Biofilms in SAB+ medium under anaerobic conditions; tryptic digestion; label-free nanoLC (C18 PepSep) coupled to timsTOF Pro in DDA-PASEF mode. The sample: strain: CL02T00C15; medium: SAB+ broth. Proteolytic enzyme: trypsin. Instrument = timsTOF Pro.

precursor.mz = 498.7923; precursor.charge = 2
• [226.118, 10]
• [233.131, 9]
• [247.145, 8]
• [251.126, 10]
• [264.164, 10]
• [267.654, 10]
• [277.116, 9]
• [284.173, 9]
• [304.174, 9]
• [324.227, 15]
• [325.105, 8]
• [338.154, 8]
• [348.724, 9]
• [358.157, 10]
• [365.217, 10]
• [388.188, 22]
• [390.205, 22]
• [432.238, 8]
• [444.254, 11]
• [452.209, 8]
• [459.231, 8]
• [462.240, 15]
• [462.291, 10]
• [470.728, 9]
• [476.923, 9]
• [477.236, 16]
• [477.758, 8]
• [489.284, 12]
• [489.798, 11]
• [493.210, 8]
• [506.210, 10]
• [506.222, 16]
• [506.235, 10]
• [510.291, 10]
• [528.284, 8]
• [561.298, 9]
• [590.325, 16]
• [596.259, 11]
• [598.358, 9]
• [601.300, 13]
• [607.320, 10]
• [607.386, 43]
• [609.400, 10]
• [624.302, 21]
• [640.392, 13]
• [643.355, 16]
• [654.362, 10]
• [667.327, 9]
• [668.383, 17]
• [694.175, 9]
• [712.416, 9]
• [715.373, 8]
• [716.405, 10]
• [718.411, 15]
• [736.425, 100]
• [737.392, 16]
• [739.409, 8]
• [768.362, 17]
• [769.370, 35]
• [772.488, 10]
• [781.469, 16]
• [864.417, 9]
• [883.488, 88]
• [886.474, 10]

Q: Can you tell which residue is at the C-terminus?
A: Lysine, symbol K.

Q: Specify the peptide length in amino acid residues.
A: It contains 8 residues.

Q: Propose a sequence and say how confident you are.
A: IFELYAIK (strong)

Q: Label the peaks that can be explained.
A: y5+ (607.39), y6+ (736.43), b3+ (390.21), b6+ (737.39), internal-ELYA (477.24)

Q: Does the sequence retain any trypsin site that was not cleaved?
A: No, none.

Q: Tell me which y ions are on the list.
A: y5 and y6.

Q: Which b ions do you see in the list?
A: b3 and b6.

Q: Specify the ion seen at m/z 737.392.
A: Identity of m/z 737.392: b6+ - the first 6 residues (IFELYA), charge 1+.